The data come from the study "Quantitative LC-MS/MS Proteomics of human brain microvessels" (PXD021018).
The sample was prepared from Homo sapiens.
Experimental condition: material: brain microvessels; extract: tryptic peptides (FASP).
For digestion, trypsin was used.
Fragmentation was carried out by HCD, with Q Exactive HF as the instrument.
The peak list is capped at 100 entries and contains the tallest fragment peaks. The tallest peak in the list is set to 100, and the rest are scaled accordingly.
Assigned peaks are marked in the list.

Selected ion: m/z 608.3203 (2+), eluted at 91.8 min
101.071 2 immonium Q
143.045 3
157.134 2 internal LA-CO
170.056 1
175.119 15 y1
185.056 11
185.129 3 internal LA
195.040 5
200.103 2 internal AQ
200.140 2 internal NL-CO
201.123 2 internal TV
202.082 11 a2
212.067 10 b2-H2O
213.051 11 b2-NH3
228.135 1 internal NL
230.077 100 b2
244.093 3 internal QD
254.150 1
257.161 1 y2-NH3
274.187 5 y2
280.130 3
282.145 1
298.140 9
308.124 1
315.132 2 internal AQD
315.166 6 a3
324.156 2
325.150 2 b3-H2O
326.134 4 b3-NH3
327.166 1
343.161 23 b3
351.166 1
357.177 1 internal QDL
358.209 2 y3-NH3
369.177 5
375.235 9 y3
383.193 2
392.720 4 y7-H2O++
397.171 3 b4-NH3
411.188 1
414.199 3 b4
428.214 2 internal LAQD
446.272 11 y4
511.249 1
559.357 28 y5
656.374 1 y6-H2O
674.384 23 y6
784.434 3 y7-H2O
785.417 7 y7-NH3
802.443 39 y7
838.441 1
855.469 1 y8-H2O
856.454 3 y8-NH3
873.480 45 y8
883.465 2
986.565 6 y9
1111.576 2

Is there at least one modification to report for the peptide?
No reportable modification.

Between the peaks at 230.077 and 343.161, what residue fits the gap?
The gap equals 113.084 and corresponds to leucine or isoleucine (L/I), which has a residue mass of 113.084.

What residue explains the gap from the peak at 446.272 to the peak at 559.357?
The step is 113.085; leucine or isoleucine (L/I) has residue mass 113.084 and matches it.

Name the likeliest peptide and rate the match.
{"DNLAQDLATVR": "99%"}

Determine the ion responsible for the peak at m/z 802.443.
The peak at m/z 802.443 is the ion y7, which here means the last 7 residues (QDLATVR), charge 1+.